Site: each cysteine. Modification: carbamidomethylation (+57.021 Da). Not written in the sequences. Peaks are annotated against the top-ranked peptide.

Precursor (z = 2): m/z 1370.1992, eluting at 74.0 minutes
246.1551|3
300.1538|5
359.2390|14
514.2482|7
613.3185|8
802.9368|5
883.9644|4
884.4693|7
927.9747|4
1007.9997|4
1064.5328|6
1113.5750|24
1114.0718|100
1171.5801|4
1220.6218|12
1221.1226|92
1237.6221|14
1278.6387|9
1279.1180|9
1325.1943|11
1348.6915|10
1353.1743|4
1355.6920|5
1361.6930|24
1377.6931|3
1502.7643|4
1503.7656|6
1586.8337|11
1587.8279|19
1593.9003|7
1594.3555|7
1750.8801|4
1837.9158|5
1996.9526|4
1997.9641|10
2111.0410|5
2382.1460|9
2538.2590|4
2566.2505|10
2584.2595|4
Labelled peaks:
- 246.1551: y2 +AR
- 359.2390: y3 +L
- 1237.6221: y11
- 883.9644: y15²⁺
- 1113.5750: y19²⁺
- 1220.6218: y21²⁺ +VD
- 300.1538: b3 +LAD
- 514.2482: b5 +VD
- 613.3185: b6 +V
- 1502.7643: b13
- 1586.8337: y14-NH3
- 1996.9526: y17-NH3
- 884.4693: y15²⁺+i
- 1503.7656: b13+i
- 1587.8279: y14-NH3+i
Suggested sequence: LADVDVICSYPIRPYTGIMSELAR
ID confidence: high, 90%
Elemental formula: C121H195N31O37S2 | Calculated mass: 2738.3772 Da | Precursor mass error: +2.4 ppm | Bond coverage: 7 of 23 | Observed mass: 2738.384 Da

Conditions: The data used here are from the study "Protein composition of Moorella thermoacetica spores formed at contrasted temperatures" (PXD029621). Sample organism: Moorella thermoacetica ATCC 39073. Conditions of this sample: strain: ATCC 39073; material: spores; treatment: sporulation at 55 °C; medium: meat liver agar; extract: total spore protein extract. Digested with trypsin. Mass spectrometer: Exactive Plus. Fragmentation method: HCD.